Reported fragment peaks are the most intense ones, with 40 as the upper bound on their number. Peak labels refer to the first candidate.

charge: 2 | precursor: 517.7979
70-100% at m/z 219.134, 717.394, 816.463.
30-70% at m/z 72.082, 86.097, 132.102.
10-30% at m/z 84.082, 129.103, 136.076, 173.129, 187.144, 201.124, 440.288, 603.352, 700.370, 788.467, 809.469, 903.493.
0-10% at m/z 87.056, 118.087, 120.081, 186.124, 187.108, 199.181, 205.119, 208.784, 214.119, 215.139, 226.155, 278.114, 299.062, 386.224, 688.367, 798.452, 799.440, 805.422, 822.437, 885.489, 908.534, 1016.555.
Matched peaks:
  72.082 immonium V
  84.082 immonium K-NH3
  86.097 immonium L/I
  87.056 immonium N
  132.102 y1+
  136.076 immonium Y
  186.124 internal-NV-CO
  187.108 internal-VS
  187.144 internal-TL-CO
  201.124 y2-H2O+
  214.119 internal-NV
  215.139 internal-TL
  219.134 y2+
  226.155 b2+
  278.114 internal-YN
  440.288 b4+
  603.352 b5+
  688.367 internal-PTLYNV
  700.370 b6-NH3+
  717.394 b6+
  788.467 a7+
  798.452 b7-H2O+
  799.440 b7-NH3+
  816.463 b7+
  885.489 b8-H2O+
  903.493 b8+
Proposed peptide: KPTLYNVSL
Certainty: firm
Modified residues: none | Molecular formula: C48H79N11O14 | Intensity explained: 87% | Cleavages seen: 6 of 8 | Precursor neutral mass: 1033.581 Da | Order not fixed by the main ion series: K1-P2, T3-L4

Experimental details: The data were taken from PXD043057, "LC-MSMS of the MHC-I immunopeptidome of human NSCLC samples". The biological source of the sample is Homo sapiens. Recorded for this sample: material: lung tumor tissue; clinical group: non-small cell lung carcinoma; extract: MHC class I immunoprecipitation (W6/32), eluted peptides. Enzyme field: none; sample not digested. The experiment used orbitrap as its mass spectrometer.